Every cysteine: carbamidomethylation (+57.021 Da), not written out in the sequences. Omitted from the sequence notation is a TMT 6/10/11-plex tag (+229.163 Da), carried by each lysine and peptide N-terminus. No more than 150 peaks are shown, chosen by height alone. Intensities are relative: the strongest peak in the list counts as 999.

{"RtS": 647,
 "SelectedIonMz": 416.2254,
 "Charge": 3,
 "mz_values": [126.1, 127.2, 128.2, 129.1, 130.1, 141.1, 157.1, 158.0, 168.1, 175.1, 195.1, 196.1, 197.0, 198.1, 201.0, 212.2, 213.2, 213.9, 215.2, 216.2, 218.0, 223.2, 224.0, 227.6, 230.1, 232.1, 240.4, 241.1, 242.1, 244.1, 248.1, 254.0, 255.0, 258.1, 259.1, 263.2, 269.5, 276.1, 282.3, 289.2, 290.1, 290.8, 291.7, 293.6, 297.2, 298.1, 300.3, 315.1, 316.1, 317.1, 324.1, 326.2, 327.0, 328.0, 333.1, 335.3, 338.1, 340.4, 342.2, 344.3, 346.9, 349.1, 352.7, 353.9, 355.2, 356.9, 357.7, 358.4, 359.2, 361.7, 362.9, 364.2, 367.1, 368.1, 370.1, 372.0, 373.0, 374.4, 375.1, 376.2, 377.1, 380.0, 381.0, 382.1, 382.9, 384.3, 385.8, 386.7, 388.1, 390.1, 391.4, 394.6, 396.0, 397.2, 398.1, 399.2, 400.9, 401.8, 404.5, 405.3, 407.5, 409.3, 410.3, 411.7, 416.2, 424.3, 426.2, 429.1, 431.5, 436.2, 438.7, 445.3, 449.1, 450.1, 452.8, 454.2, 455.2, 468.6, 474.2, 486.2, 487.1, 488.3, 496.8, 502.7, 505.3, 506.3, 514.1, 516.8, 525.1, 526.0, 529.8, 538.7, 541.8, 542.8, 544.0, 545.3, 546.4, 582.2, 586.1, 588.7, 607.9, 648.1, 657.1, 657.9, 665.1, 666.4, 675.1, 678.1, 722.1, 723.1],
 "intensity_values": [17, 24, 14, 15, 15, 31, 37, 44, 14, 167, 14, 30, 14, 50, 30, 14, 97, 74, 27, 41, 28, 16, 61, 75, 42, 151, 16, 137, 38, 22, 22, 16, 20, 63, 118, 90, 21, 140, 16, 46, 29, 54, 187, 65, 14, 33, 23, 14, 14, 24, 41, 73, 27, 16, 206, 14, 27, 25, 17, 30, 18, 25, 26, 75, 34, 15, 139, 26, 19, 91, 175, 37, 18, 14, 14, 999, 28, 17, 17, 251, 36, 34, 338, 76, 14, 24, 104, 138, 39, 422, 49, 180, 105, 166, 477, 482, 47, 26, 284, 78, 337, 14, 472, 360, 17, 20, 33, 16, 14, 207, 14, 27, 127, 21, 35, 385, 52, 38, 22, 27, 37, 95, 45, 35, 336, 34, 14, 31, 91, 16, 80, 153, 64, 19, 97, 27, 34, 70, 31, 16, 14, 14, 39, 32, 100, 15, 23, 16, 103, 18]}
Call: SHAGCEK
Conf.: fairly high
Theoretical neutral mass: 1245.6542 Da; Bonds covered: 6 of 6; Organism: Bos taurus; Observed mass: 1245.654 Da; Residues whose order the peaks leave open: none
Peak identities:
* 376.2 = y1+ +K
* 505.3 = y2+ +E
* 665.1 = y3+ +C
* 333.1 = y3++
* 361.7 = y4++ +G
* 397.2 = y5++ +A
* 317.1 = b1+ +S
* 454.2 = b2+ +H
* 525.1 = b3+ +A
* 263.2 = b3++
* 582.2 = b4+ +G
* 291.7 = b4++
* 372.0 = b5++ +C
* 488.3 = y2-NH3+
* 362.9 = b5-H2O++
* 436.2 = b6++ or b2-H2O+
* 410.3 = precursor-H2O+++
* 377.1 = y1+ iso1
* 455.2 = b2+ iso1
* 506.3 = y2+ iso1
* 526.0 = b3+ iso1

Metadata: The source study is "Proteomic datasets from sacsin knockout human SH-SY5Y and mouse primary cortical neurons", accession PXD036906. Organism(s): Mus musculus. Protease for the digest: trypsin. Method used for fragmentation: CID. Low-resolution MS/MS; allow 0.5 m/z on fragment masses.